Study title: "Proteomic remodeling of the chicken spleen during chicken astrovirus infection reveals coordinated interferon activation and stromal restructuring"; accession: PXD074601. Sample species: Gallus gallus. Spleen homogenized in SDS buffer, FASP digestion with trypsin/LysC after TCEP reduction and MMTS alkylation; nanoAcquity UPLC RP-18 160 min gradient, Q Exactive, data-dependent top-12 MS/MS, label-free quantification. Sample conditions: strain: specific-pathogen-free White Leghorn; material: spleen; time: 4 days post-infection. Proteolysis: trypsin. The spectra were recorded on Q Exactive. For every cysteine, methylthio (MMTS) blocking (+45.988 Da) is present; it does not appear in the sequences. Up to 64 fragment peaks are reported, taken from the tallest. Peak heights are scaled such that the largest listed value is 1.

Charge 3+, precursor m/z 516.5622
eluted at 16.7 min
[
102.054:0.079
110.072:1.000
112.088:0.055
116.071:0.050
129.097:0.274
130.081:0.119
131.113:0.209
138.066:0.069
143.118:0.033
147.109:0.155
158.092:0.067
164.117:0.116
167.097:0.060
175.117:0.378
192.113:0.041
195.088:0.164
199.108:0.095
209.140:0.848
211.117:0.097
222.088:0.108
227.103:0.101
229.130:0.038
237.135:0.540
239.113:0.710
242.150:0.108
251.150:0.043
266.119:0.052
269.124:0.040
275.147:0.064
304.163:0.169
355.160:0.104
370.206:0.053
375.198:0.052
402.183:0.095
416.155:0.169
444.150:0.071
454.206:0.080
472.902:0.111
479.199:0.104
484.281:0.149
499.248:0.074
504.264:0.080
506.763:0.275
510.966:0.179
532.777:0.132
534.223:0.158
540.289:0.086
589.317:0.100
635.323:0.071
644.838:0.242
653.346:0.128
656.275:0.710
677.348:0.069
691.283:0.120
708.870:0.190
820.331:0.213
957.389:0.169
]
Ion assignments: 175.12 is y1 +R; 304.16 is y2 +E; 691.28 is y5 +EEE; 820.33 is y6 +E; 957.39 is y7 +H; 479.20 is y7++; 656.28 is y10++ +PEQ; 237.14 is b2 +HV; 158.09 is y1-NH3; 534.22 is y8-H2O++; 209.14 is a2; 199.11 is int(PE-CO); 227.10 is int(PE); 355.16 is int(PEQ); 102.05 is immonium E; 110.07 is immonium H; 112.09 is immonium R-NH3
Assignment: HVPEQHEEEEER
Est. probability: 99%
Modified residues: none; Calculated mass: 1546.6648 Da; Mass error: -0.0 ppm; Intensity explained: 50%; Neutral mass: 1546.665 Da; Termini: one end was not made by the enzyme